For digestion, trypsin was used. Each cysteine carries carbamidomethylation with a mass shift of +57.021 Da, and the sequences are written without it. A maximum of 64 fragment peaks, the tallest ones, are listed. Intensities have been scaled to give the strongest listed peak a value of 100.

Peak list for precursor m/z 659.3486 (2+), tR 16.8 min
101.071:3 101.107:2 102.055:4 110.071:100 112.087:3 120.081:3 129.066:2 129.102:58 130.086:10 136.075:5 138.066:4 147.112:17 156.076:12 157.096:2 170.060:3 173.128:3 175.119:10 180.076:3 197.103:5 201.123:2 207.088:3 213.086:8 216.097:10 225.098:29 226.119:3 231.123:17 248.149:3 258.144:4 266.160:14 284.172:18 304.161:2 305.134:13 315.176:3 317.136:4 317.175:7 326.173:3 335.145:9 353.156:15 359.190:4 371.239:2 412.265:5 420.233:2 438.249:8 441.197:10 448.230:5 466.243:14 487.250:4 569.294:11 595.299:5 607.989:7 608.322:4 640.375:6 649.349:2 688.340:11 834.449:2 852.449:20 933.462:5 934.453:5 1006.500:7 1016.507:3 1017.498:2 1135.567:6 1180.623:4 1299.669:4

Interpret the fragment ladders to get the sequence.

At charge 2+, a precursor m/z of 659.3486 gives a neutral mass of 1316.683 Da.

The y series is read from the C-terminus and starts from water plus a proton (19.018):
y1 147.112: +128.094 = K
y2 284.172: +137.060 = H
y3 412.265: +128.093 = K
y5 640.375: +228.110 = possibly D + L/I, or E + V, or M + P
y7 852.449: +212.074 = possibly D + P
y(n) 1180.623: +328.174 = an open gap
Last y ion to whole peptide (MH+): 137.07 = H

Reading the b ions from the N-terminus, with a proton (1.007) as the start:
b2 225.098: +224.091 = possibly H + S
b3 353.156: +128.058 = Q
b4 466.243: +113.087 = L/I

Across the two ladders, b 225.098 to the complement of y 1180.623: 87.02 = S

What the steps support is HSQL{212.074}{228.110}KHK; they leave the rest open. Any L could be I.

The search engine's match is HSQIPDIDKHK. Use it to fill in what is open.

212.074 = PD (calculated 212.080)
228.110 = ID (calculated 228.111)
Its calculated mass is 1316.684 Da, and the precursor gives 1316.683.

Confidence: 0.99
Labelled peaks:
| m/z | ion |
|---|---|
| 110.071 | immonium H |
| 129.102 | y1-H2O |
| 225.098 | b2 |
| 852.449 | y7 |
| 284.172 | y2 |
| 147.112 | y1 |
| 353.156 | b3 |
| 466.243 | b4 |
| 266.160 | y2-H2O |
| 569.294 | internal PDIDK |
| 216.097 | internal SQ |
| 441.197 | internal PDID |
| 130.086 | y1-NH3 |
| 335.145 | b3-H2O |
| 213.086 | internal PD |
| 640.375 | y5 |
| 197.103 | a2 |
| 448.230 | b4-H2O |
| 412.265 | y3 |
| 1180.623 | y10 |
| 1016.507 | b9-H2O |
| 101.071 | immonium Q |
| 207.088 | b2-H2O |
| 326.173 | internal IPD |
| 834.449 | y7-H2O |
| 1017.498 | b9-NH3 |
| 101.107 | immonium K |